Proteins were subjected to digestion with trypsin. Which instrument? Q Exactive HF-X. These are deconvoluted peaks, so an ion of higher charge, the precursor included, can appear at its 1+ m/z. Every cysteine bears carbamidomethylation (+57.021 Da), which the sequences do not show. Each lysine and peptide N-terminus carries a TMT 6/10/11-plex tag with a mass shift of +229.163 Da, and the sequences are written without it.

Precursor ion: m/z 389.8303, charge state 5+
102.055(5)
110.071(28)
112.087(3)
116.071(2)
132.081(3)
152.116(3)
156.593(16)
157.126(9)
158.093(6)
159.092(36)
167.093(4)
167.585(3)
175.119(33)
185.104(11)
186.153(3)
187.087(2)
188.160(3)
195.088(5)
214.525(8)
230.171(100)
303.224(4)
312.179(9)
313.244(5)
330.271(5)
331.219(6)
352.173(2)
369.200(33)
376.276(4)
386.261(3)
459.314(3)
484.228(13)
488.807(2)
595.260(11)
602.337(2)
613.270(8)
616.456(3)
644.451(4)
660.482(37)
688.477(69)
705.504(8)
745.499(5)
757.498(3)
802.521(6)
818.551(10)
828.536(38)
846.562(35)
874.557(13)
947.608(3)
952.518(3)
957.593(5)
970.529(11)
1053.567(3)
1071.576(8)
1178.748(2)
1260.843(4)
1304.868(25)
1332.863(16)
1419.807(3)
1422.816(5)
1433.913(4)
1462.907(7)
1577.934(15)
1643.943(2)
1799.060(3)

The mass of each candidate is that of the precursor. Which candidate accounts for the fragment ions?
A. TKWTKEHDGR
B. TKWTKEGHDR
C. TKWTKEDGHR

Candidate C, TKWTKEDGHR. The counts of b and y ions that match are 9 for A, 9 for B and 13 for C.

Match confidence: near certain, 99%
Fragment matches: 230.171: tag ion; 688.477: b2+; 660.482: a2+; 159.092: imm(W); 846.562: a3+; 369.200: y3+; 175.119: y1+; 110.071: imm(H); 1304.868: a5+; 1332.863: b5+; 156.593: y2++; 874.557: b3+; 484.228: y4+; 970.529: y6+; 595.260: y5-H2O+; 185.104: y3++; 312.179: y2+; 1071.576: y7+; 613.270: y5+; 331.219: b1+; 158.093: y1-NH3+; 195.088: internal GH; 102.055: imm(E); 957.593: b4-H2O+; 167.093: internal GH-CO; 303.224: a1+; 952.518: y6-H2O+; 459.314: internal TK; 1053.567: y7-H2O+; 112.087: imm(R-NH3); 602.337: internal KED; 352.173: y3-NH3+